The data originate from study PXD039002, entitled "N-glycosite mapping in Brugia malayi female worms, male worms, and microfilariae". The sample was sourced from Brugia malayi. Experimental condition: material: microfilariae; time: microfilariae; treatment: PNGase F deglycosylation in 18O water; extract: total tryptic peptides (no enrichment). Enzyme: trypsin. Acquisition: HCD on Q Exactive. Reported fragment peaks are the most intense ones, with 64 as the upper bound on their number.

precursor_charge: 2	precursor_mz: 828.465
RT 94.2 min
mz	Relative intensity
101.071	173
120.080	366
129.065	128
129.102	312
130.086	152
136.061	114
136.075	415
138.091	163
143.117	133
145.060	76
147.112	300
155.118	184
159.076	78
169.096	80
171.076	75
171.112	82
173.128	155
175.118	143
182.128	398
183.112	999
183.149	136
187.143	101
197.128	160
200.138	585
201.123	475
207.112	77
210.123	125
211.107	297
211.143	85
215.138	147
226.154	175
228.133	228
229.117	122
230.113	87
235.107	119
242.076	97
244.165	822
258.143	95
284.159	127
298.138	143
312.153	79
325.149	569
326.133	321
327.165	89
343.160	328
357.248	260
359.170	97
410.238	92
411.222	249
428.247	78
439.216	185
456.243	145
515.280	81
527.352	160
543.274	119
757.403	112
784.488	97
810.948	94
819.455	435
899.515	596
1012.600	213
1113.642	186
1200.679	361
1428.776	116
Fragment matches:
147.112,y1
244.165,y2
357.248,y3
527.352,y5
784.488,y8
899.515,y9
1012.600,y10
1113.642,y11
1200.679,y12
1428.776,y14
228.133,b2
343.160,b3
456.243,b4
543.274,b5
757.403,b7
129.102,y1-H2O
130.086,y1-NH3
226.154,y2-H2O
210.123,b2-H2O
211.107,b2-NH3
325.149,b3-H2O
326.133,b3-NH3
439.216,b4-NH3
101.071,a1
200.138,a2
428.247,a4
515.280,a5
819.455,p-H2O(2+)
143.117,int IG-CO
145.060,int GS
171.112,int IG
173.128,int IS-CO
183.112,int IS-H2O
183.149,int LP-CO
187.143,int TL-CO
197.128,int TL-H2O
201.123,int IS
211.143,int LP
215.138,int TL
229.117,int DI
258.143,int GSI
Proposed sequence: QVDISTLN[+0.9840]GSIGILPK
Conf.: 0.99
Competing matches: none found
Mods: deamidation on N8
Calculated mass: 1654.9142 Da
Explained intensity: 75%
Backbone bonds with an ion: 11 of 15
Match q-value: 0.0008
Source protein: Bm13903 (Bm13903, A0A0H5SA45)
Neutral mass: 1654.915 Da
Order not fixed by the main ion series: Q1-V2, G9-I11, G12-I13